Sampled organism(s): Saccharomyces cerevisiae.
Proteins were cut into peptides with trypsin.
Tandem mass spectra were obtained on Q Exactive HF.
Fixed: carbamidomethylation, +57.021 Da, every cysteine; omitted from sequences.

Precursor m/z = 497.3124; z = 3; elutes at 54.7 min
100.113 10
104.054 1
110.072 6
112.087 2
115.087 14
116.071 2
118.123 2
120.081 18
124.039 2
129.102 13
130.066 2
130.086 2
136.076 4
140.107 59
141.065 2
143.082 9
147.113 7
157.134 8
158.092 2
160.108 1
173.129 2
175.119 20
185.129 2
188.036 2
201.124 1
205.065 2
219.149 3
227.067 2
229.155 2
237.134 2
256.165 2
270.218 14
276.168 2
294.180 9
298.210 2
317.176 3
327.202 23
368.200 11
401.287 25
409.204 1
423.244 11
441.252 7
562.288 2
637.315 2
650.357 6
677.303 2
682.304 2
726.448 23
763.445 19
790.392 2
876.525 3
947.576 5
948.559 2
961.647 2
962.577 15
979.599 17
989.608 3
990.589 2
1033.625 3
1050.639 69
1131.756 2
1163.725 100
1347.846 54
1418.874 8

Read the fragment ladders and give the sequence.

With a charge of 3+, the precursor at m/z 497.3124 amounts to 1488.915 Da as a neutral molecule.

y ladder (C-terminus first), start = water + proton (19.018):
y1 175.119: +156.101 = R
y3 401.287: +226.168 = a mass that would fit L/I + L/I
y 726.448: +325.161 = residues left unassigned
y 979.599: +253.151 = a mass that would fit P + R
y 1050.639: +71.040 = A
y 1163.725: +113.086 = L/I
y 1347.846: +184.121 = a mass that would fit A + L/I
y 1418.874: +71.028 = A
Subtracting the last y ion from MH+: 71.05 = A

b ions, from the N-terminus, starting at a proton (1.007):
b2 143.082: +142.075 = a mass that would fit A + A
b 327.202: +184.120 = a mass that would fit A + L/I

Combined: AA(184.120 Da)LA(253.151 Da)(325.161 Da)(226.168 Da)R. These steps give only the mass of each gap. Any L could be I.

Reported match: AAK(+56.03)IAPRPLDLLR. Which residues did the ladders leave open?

Gap 184.120 -> K(+56.03) (184.121)
Gap 253.151 -> PR (253.154)
Gap 325.161 -> PLD (325.164)
Gap 226.168 -> LL (226.168)
Peptide mass: 1488.914 Da (calculated).

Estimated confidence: 0.90
Assigned peaks:
1163.725 y(10)+
1050.639 y(9)+
1347.846 y(11)+
401.287 y(3)+
327.202 b(3)+
726.448 y(6)+
175.119 y(1)+
979.599 y(8)+
962.577 y(8)-NH3+
115.087 a(2)+
270.218 internal K(+56.03)I-CO
143.082 b(2)+
1418.874 y(12)+
157.134 internal IA-CO
1033.625 y(9)-NH3+
256.165 b(5)++
298.210 internal K(+56.03)I
185.129 internal IA
112.087 immonium R-NH3
158.092 y(1)-NH3+